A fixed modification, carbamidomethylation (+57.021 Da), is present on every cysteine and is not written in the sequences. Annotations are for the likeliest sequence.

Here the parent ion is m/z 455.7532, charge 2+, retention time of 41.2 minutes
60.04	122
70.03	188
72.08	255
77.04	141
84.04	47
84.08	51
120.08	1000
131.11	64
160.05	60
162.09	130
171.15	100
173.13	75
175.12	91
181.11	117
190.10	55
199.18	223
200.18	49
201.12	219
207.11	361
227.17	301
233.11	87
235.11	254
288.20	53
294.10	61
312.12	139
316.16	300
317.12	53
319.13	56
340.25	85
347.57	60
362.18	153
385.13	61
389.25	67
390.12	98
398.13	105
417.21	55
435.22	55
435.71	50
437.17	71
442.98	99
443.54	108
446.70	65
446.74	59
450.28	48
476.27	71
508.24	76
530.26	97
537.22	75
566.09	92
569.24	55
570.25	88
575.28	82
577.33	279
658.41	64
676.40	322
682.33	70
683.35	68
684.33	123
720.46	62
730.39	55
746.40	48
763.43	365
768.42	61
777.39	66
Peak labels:
175.12 → y1
288.20 → y2
389.25 → y3
577.33 → y5
676.40 → y6
763.43 → y7
235.11 → b2
435.22 → b4
746.40 → y7-17
316.16 → b3-18
417.21 → b4-18
207.11 → a2
446.74 → precursor-18^2
173.13 → internal VT-28
201.12 → internal VT
72.08 → imm(V)
120.08 → imm(F)
Likeliest peptide: FSVTSTLR
Confidence: 99%
Monoisotopic mass: 909.4920 Da | Precursor mass error: -0.1 ppm | Share of listed intensity explained: 48% | Bond coverage: 7 of 7 | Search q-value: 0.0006

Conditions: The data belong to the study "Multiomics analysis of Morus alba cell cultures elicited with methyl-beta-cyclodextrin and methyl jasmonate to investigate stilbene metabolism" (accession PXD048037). Species of origin: Morus alba. Morus alba cell suspension cultures were elicited with methyl-beta-cyclodextrin plus methyl jasmonate to study stilbene biosynthesis. Elicited and control cultures were sampled over a time course, and label-free proteomics was run at 24, 48 and 72 hours alongside RNA-seq used to reannotate the genome. Sample details: material: suspension culture cells; extract: total protein, phenol extraction, tryptic digest; treatment: control (unelicited); time: 72 h. Enzymatic digestion was performed using trypsin. Mass spectrometer 6550 iFunnel Q-TOF LC/MS, fragmentation CID.